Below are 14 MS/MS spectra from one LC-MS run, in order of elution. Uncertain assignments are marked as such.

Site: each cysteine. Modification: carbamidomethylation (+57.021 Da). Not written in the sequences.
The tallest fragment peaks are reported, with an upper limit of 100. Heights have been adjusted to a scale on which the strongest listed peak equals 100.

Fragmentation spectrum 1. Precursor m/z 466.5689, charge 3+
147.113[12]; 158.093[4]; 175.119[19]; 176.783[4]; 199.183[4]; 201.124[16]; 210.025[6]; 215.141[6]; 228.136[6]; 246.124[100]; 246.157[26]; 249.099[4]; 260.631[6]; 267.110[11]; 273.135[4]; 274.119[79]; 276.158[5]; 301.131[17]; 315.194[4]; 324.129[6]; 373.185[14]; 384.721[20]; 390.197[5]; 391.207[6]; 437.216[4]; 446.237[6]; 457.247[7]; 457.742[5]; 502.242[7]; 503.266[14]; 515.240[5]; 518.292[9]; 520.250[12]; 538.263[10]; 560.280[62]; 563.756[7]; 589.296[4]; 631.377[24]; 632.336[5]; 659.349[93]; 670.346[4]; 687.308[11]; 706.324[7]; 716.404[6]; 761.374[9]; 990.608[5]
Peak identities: 147.11 (y1 +K), 276.16 (y2 +E), 390.20 (y3 +N), 632.34 (y5 +EL), 761.37 (y6 +E), 267.11 (b2 +EH), 324.13 (b3 +G), 437.22 (b4 +I), 538.26 (b5 +T), 249.10 (b2-H2O), 520.25 (b5-H2O), 260.63 (b5-H2O²⁺)
Match: EHGITVEELNEK (prob. 0.90)

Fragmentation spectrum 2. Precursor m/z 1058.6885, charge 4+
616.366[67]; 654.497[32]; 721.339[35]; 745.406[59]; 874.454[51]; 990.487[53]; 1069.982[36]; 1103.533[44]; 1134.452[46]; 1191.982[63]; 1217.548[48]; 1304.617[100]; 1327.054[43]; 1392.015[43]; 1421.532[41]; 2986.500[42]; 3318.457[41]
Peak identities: 616.37 (y5), 745.41 (y6 +E), 874.45 (y7 +E), 1103.53 (y9 +ND), 1217.55 (y10 +N), 1304.62 (y11 +S)
Match: GQKYEDLEEEKEGENDDEEDSNSEESNNDEENELIK (prob. 0.60)

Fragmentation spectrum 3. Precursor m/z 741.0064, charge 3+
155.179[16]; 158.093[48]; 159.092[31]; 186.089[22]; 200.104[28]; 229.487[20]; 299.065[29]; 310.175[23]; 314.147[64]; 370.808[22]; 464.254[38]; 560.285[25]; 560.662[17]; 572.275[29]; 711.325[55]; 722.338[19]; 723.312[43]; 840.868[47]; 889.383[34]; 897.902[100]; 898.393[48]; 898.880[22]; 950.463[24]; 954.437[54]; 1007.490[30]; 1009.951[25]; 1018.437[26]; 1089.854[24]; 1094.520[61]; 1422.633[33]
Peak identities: 310.18 (y2 +YK), 464.25 (y4 +PG), 572.28 (y10²⁺), 711.33 (y12²⁺ +YD), 840.87 (y14²⁺ +CV), 897.90 (y15²⁺ +N), 954.44 (y16²⁺ +I), 186.09 (b2 +NA), 314.15 (b3 +Q), 889.38 (y15-NH3²⁺), 1009.95 (y17-NH3²⁺), 158.09 (a2), 200.10 (internal AQ)
Match: NAQINCVYDDRASYSPGYK (prob. 0.90)

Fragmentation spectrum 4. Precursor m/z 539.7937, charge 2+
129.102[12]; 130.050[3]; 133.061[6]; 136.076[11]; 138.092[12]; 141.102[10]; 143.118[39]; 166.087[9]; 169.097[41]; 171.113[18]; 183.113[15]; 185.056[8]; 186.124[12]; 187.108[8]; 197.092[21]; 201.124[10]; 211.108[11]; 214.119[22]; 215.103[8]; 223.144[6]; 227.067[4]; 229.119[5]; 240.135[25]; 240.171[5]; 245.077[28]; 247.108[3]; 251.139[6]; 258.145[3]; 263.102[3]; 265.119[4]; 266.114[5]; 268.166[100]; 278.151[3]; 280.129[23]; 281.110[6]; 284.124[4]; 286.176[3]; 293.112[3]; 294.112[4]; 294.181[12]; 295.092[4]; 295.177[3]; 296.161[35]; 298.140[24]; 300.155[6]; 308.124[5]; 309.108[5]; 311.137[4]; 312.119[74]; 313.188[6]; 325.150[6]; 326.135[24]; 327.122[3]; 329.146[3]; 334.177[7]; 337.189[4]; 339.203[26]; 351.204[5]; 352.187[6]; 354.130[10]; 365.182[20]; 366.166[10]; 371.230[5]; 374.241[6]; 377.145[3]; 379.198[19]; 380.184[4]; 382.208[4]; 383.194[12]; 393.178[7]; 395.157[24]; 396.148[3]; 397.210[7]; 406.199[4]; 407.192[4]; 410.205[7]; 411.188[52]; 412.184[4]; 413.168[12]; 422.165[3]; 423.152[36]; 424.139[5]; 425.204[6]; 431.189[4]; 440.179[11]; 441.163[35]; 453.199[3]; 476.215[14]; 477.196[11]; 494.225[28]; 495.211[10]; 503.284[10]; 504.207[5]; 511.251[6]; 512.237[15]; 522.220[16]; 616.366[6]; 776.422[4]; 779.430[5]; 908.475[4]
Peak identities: 133.06 (y1 +N), 374.24 (y3 +KL), 503.28 (y4 +E), 616.37 (y5 +I), 779.43 (y6 +Y), 908.48 (y7 +E), 171.11 (b2 +AV), 300.16 (b3 +E), 229.12 (y2-NH3), 143.12 (a2), 136.08 (Y immonium)
Match: AVEYIEKLN (prob. 0.90)

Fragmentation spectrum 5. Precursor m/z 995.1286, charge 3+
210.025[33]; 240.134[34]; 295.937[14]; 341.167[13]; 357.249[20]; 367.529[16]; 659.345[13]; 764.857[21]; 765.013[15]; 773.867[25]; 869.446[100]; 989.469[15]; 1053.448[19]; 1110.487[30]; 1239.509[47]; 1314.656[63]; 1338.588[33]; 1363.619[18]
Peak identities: 357.25 (y3 +PLK), 1053.45 (y9), 1110.49 (y10 +G), 1239.51 (y11 +E), 1338.59 (y12 +V), 1363.62 (y24²⁺), 773.87 (b13²⁺), 240.13 (b2-H2O), 764.86 (b13-H2O²⁺), 989.47 (parent-NH3³⁺)
Match: EKTETQEESLNKEVVEGCSTGMCPLK (prob. 0.90)

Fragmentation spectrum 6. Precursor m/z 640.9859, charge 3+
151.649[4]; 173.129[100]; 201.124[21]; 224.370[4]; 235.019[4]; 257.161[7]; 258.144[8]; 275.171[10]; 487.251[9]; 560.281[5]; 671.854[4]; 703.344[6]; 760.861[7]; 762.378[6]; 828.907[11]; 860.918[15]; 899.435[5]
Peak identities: 275.17 (y2 +QK), 487.25 (y4 +PD), 762.38 (y6 +M(ox)K), 899.44 (y7 +H), 703.34 (y11²⁺), 760.86 (y12²⁺ +D), 860.92 (y14²⁺ +SL), 201.12 (b2 +SI), 257.16 (y2-H2O), 258.14 (y2-NH3), 173.13 (a2)
Match: SISLDTYIEHM(ox)KPDQK (prob. 0.90)

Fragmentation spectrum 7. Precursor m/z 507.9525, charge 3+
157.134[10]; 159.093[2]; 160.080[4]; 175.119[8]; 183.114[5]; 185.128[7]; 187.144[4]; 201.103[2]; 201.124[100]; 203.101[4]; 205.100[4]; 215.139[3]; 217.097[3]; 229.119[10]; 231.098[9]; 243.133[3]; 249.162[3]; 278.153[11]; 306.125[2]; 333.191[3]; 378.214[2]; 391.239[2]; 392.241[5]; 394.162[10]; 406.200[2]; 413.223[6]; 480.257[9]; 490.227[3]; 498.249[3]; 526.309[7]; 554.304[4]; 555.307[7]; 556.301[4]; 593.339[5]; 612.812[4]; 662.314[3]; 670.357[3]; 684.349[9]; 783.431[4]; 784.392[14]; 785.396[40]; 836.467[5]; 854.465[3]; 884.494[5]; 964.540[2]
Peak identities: 175.12 (y1 +R), 413.22 (y3 +TH), 526.31 (y4 +I), 612.81 (y10²⁺), 185.13 (b2 +IA), 556.30 (b5 +LEE), 783.43 (b7 +LN), 157.13 (a2)
Match: IALEELNNVITHR (prob. 0.90)

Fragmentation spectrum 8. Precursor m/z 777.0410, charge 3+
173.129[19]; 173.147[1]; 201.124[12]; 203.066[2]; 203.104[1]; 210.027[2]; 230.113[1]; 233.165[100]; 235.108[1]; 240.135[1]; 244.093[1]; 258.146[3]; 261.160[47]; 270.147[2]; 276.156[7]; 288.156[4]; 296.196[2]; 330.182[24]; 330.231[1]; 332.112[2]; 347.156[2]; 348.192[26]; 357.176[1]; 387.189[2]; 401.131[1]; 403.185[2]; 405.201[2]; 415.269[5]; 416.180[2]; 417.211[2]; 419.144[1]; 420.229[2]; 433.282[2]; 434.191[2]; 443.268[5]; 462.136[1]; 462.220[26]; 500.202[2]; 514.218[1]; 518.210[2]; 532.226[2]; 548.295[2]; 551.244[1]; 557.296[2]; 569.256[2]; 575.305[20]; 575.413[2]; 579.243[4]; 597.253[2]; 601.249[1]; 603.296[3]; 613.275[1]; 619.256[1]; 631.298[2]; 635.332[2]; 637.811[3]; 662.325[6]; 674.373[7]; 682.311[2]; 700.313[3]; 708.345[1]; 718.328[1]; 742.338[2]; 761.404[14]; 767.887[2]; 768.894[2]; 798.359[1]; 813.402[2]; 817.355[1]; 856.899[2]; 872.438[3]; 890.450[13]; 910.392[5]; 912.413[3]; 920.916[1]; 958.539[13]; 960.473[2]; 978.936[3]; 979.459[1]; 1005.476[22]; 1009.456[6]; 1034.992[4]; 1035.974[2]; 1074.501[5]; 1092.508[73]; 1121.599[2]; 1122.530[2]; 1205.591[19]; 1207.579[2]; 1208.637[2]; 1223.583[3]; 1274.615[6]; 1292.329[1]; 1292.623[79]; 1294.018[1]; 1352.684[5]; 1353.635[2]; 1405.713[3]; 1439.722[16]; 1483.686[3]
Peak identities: 635.33 (y5), 910.39 (y7 +CD), 1009.46 (y8 +V), 1122.53 (y9 +I), 1223.58 (y10 +T), 1483.69 (y12 +ME), 742.34 (y12²⁺), 856.90 (y14²⁺ +TQ), 920.92 (y15²⁺ +Q), 1034.99 (y17²⁺ +LD), 261.16 (b2 +FI), 1207.58 (b10), 1205.59 (y10-H2O), 603.30 (y10-H2O²⁺), 912.41 (y15-NH3²⁺), 233.17 (a2), 357.18 (internal LDQ)
Match: FILDQTQMETIVCDKTCAR (prob. 0.99)

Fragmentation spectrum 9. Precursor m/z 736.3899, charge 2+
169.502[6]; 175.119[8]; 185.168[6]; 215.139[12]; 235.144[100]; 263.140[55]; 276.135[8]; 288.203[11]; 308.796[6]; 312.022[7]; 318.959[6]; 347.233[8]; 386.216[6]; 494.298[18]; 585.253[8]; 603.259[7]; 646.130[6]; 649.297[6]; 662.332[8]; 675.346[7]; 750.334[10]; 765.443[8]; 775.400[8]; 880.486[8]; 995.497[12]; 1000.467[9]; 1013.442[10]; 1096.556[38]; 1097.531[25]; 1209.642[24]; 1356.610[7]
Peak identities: 347.23 (y3 +ISK), 494.30 (y4 +F), 765.44 (y7 +TGL), 880.49 (y8 +D), 995.50 (y9 +D), 1096.56 (y10 +T), 1209.64 (y11 +I), 263.14 (b2 +YV), 235.14 (a2), 215.14 (internal IT)
Match: YVITDDTGLFISK (prob. 0.99)

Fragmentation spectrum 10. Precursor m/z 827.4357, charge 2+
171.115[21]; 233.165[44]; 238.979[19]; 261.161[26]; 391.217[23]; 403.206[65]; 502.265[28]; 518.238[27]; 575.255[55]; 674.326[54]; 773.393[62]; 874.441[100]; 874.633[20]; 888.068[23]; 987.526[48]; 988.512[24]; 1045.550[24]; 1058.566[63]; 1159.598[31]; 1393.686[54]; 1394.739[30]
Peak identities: 261.16 (b2 +LF), 1045.55 (b9), 1159.60 (b10 +N), 1393.69 (b12 +SF), 233.17 (a2)
Match: LFKNSDIINNSFNK (prob. 0.90)

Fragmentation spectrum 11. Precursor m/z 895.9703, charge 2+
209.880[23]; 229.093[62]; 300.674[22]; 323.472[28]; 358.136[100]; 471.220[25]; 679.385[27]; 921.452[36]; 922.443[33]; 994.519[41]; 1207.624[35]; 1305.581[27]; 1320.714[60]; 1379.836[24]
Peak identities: 994.52 (y9), 1207.62 (y11 +NV), 1320.71 (y12 +I), 229.09 (b2 +NN), 358.14 (b3 +E), 471.22 (b4 +I)
Match: NNEIINVDLSSFIGQK (prob. 0.90)

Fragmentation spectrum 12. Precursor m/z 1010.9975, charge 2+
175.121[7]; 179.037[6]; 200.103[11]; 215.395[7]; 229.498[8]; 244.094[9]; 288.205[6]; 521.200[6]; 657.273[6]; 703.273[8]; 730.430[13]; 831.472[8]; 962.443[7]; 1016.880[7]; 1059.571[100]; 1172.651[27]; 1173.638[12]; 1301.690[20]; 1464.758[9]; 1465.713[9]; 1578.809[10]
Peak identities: 175.12 (y1 +R), 288.21 (y2 +L), 730.43 (y6), 831.47 (y7 +T), 1059.57 (y9 +PM), 1172.65 (y10 +L), 1301.69 (y11 +E), 1464.76 (y12 +Y), 1578.81 (y13 +N), 200.10 (b2 +AQ), 703.27 (b6-NH3), 244.09 (internal NE), 521.20 (internal NENY)
Match: AQNENYELPMTPITMLR (prob. 0.99)

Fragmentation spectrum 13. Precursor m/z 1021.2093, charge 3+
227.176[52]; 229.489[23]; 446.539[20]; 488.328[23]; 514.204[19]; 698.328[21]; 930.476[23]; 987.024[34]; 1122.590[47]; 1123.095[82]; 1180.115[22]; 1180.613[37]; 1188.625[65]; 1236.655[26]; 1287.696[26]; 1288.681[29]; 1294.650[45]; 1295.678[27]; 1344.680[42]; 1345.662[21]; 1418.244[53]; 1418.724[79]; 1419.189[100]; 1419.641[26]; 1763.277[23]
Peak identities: 488.33 (y4), 1188.63 (y10), 1287.70 (y11 +V), 930.48 (y16²⁺), 987.02 (y17²⁺ +L), 1122.59 (y20²⁺ +GTL), 1180.12 (y21²⁺ +D), 1236.66 (y22²⁺ +L), 1344.68 (y24²⁺ +TD), 1418.24 (y25²⁺ +F), 227.18 (b2 +II), 1123.10 (y20²⁺ M+1), 1180.61 (y21²⁺ M+1)
Match: IIFTDLDGTLLNSENKVSEQNLESLIR (prob. 0.90)

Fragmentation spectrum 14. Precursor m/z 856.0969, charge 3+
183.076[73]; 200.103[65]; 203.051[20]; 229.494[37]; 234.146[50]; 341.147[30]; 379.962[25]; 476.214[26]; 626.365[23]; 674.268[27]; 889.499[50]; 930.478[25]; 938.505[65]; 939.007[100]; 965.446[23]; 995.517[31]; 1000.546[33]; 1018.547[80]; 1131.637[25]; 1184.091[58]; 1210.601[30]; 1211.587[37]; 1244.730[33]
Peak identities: 234.15 (y2 +SK), 889.50 (y8), 1018.55 (y9 +E), 1131.64 (y10 +I), 1244.73 (y11 +L), 938.51 (y16²⁺), 995.52 (y17²⁺ +N), 1184.09 (y20²⁺ +DDF), 200.10 (b2 +AQ), 1210.60 (b21²⁺), 1000.55 (y9-H2O), 183.08 (b2-NH3), 341.15 (internal PNE), 939.01 (y16²⁺ M+1)
Match: AQDDFNPNEYKLIESIDNILSK (prob. 0.90)

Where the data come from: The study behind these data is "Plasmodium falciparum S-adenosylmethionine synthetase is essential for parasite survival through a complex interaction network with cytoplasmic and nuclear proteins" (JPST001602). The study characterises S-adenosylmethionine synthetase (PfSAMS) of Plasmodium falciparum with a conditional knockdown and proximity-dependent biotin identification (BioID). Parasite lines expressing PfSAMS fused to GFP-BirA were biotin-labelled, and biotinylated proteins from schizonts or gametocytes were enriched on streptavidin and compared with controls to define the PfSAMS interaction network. Digested with trypsin. Fragmentation technique: HCD.